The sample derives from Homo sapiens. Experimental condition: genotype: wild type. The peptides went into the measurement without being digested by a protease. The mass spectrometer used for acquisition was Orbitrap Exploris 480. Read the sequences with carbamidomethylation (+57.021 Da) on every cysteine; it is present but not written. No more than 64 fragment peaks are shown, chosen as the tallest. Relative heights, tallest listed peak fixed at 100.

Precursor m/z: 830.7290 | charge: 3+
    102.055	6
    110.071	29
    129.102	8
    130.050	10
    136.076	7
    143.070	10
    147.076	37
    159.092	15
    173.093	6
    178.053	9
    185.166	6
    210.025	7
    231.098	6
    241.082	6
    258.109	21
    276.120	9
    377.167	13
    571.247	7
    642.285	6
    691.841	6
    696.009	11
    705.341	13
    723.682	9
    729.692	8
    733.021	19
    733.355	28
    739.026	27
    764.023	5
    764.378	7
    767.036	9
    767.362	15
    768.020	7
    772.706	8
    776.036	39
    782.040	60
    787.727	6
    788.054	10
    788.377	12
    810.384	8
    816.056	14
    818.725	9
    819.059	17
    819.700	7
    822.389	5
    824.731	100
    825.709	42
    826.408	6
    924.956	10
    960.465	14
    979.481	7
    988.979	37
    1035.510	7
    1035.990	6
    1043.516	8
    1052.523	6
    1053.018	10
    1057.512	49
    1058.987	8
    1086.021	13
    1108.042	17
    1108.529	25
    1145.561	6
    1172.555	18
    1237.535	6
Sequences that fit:
1. EAWFTSRTEELNREVAGHTEQ	99%
Modified residues: none; Intensity explained: 47%; Backbone bonds with an ion: 11 of 20; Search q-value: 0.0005; Protein: Keratin, type I cytoskeletal 19 (KRT19, P08727)
Ions assigned: 147.076 (y_1+), 276.120 (y_2+), 377.167 (y_3+), 571.247 (y_5+), 642.285 (y_6+), 691.841 (y_12++), 1052.523 (y_18++), 1145.561 (y_19++), 979.481 (b_8+), 1237.535 (b_10+), 924.956 (b_15++), 960.465 (b_16++), 988.979 (b_17++), 1057.512 (b_18++), 1108.042 (b_19++), 1172.555 (b_20++), 130.050 (y_1-NH3+), 258.109 (y_2-H2O+), 1043.516 (y_18-H2O++), 102.055 (a_1+), 173.093 (a_2+), 824.731 (precursor-H2O+++), 231.098 (int. TE), 110.071 (H immonium), 159.092 (W immonium), 1053.018 (y_18++ isotope)